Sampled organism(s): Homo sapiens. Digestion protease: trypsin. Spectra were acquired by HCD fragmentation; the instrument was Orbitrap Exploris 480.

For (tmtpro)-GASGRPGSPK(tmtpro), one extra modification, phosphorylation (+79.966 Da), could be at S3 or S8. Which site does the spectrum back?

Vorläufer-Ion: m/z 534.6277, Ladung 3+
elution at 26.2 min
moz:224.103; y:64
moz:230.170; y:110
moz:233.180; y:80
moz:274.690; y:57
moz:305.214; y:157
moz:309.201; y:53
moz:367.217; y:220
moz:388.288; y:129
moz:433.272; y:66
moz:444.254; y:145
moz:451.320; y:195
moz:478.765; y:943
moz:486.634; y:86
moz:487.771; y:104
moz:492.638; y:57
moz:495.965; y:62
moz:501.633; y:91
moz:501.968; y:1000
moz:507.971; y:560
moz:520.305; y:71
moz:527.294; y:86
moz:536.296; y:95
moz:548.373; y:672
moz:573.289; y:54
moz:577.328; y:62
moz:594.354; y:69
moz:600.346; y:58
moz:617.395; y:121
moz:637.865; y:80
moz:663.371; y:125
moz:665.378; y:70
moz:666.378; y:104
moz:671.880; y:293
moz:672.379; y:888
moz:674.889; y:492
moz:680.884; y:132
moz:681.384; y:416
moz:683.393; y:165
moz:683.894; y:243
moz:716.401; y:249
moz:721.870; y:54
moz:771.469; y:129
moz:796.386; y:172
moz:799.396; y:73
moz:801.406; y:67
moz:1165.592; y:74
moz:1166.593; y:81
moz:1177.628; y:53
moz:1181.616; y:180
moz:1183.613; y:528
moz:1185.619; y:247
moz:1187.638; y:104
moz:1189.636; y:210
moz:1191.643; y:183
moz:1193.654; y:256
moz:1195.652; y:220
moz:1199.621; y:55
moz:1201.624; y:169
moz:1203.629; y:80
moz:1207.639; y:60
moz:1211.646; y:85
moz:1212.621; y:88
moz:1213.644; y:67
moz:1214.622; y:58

A fit to b5^2 at 367.217, b7^2 at 444.254 and b3 at 520.305 is obtained with S8 and not with S3. The site is S8, and the peptide is written (tmtpro)-GASGRPGS(ph)PK(tmtpro).

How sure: firm
Matched peaks:
501.968 → parent-H3PO4^3
478.765 → b8-H3PO4^2
548.373 → y2
716.401 → b5-NH3
367.217 → b5^2
451.320 → y1
305.214 → cleaved tag
444.254 → b7^2
771.469 → y5-H3PO4
617.395 → y3-H3PO4
527.294 → b9-H3PO4^2
520.305 → b3
433.272 → b2
577.328 → b4
274.690 → y2^2
309.201 → y3-H3PO4^2